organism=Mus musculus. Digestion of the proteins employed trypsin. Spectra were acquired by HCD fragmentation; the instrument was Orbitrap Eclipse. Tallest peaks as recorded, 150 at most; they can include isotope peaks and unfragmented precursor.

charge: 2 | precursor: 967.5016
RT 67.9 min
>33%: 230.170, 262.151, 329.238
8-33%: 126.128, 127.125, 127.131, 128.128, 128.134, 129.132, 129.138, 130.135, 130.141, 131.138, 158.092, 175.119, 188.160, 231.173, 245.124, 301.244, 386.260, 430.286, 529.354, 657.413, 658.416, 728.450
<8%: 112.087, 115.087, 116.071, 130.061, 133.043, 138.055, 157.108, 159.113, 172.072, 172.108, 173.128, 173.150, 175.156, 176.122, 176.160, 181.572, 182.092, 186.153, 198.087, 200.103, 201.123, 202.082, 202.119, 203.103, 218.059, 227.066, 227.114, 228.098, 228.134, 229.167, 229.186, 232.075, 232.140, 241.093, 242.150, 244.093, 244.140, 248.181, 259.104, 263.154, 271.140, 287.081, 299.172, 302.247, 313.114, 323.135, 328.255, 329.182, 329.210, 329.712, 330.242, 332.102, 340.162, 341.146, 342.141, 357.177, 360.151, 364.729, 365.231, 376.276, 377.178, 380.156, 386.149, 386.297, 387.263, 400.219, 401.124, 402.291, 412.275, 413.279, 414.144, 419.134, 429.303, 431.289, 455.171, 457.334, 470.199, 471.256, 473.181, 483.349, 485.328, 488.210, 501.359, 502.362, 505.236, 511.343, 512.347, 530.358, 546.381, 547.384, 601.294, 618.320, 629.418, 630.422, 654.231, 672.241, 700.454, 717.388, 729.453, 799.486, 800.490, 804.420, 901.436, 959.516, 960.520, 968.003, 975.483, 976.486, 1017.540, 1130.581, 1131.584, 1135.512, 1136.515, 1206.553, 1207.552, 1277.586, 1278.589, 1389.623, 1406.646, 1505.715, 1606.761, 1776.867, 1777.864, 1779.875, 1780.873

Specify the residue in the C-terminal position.
Arginine, written R.

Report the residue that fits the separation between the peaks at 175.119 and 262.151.
Here the gap is 87.032, a match for serine (S) with its residue mass of 87.032.

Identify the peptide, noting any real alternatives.
(tmt)-VTVQAAC(cam)GNSVLQDSR
Probability: 99%

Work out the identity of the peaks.
112.087 → imm. R-NH3
126.128 → reporter
127.125 → reporter
127.131 → reporter
128.128 → reporter
128.134 → reporter
129.132 → reporter
129.138 → reporter
130.135 → reporter
130.141 → reporter
131.138 → reporter
133.043 → imm. C(cam)
157.108 → y1-H2O
158.092 → y1-NH3
172.072 → int. GN
172.108 → int. QA-CO
173.128 → int. TV-CO
175.119 → y1
176.122 → y1 isotope
200.103 → int. QA
201.123 → int. TV
202.082 → int. NS
218.059 → int. C(cam)G
228.134 → int. VQ
230.170 → tag ion
231.173 → tag ion isotope
232.075 → int. AC(cam)
241.093 → int. GNS-H2O
242.150 → int. LQ
244.093 → int. QD
244.140 → y2-H2O
245.124 → y2-NH3
259.104 → int. GNS
262.151 → y2
263.154 → y2 isotope
271.140 → int. QAA
299.172 → int. VQA
301.244 → a1
302.247 → a1 isotope
329.182 → int. TVQ
329.238 → b1
330.242 → b1 isotope
332.102 → int. C(cam)GN
357.177 → int. LQD
360.151 → y3-NH3
377.178 → y3
400.219 → int. TVQA
402.291 → a2
412.275 → b2-H2O
413.279 → b2-H2O isotope
419.134 → int. C(cam)GNS
430.286 → b2
431.289 → b2 isotope
488.210 → y4-NH3
501.359 → a3
502.362 → a3 isotope
505.236 → y4
511.343 → b3-H2O
512.347 → b3-H2O isotope
529.354 → b3
530.358 → b3 isotope
601.294 → y5-NH3
618.320 → y5
629.418 → a4
630.422 → a4 isotope
657.413 → b4
658.416 → b4 isotope
700.454 → a5
717.388 → y6
728.450 → b5
729.453 → b5 isotope
799.486 → b6
800.490 → b6 isotope
804.420 → y7
901.436 → y8-NH3
959.516 → b7
960.520 → b7 isotope
975.483 → y9
1130.581 → b9
1131.584 → b9 isotope
1135.512 → y10
1136.515 → y10 isotope
1206.553 → y11
1277.586 → y12

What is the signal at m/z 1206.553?
m/z: 1206.553 | Ion: y11 | Description: the last 11 residues (ACGNSVLQDSR), charge 1+

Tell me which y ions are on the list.
y1, y2, y3, y4, y5, y6, y7, y9, y10, y11 and y12.